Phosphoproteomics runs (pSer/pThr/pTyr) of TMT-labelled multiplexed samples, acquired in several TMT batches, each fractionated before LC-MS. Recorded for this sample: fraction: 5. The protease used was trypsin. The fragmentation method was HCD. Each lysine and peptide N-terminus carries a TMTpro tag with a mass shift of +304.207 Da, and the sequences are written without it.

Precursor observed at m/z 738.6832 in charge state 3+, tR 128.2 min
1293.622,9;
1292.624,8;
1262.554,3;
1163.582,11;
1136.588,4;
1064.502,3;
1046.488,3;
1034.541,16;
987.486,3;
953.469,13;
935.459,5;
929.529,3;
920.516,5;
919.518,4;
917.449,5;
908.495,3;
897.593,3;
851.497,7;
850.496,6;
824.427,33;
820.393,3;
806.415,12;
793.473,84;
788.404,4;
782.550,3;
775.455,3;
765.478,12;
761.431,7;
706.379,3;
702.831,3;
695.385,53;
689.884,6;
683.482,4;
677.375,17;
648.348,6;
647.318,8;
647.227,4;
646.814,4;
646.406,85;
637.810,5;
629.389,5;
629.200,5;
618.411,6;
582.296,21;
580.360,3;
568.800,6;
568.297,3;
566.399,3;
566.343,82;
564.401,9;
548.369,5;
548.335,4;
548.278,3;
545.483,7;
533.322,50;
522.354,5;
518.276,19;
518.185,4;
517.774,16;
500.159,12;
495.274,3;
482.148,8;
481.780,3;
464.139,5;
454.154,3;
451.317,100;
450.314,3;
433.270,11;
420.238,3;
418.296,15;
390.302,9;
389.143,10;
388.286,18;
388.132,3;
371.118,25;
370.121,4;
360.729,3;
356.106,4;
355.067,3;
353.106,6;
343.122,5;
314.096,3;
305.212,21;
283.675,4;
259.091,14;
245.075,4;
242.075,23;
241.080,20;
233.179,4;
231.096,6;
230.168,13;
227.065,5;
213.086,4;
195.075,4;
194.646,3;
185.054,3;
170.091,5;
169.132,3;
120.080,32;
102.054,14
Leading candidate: IDLFGS[Phospho]DEEEEDK
Assignment confidence: high
Molecular formula: C80[13C]14H147N16[15N]4O38P | Theoretical neutral mass: 2213.0274 Da | Precursor error: +0.2 ppm | Intensity explained: 66% | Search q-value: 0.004 | Cleavage: one end was not made by the enzyme | Order not fixed by the main ion series: S6-E8
Fragment assignments:
102.05  imm E
120.08  imm F
227.07  int(DE-H2O)
231.10  int(EE-CO)
241.08  int(EE-H2O)
245.08  int(DE)
259.09  int(EE)
283.68  y2^2
305.21  intact tag
370.12  int(EEE-H2O)
388.13  int(EEE)
390.30  a1
418.30  b1
451.32  y1
533.32  b2
548.34  y2-H2O
566.34  y2
618.41  a3
646.41  b3
677.38  y3-H2O
695.39  y3
765.48  a4
793.47  b4
806.42  y4-H2O
824.43  y4
850.50  b5
919.52  b6-H3PO4
920.52  b6-H3PO4 iso1
935.46  y5-H2O
953.47  y5
1034.54  b7-H3PO4
1064.50  y6-H2O
1163.58  b8-H3PO4
1292.62  b9-H3PO4
1293.62  b9-H3PO4 iso1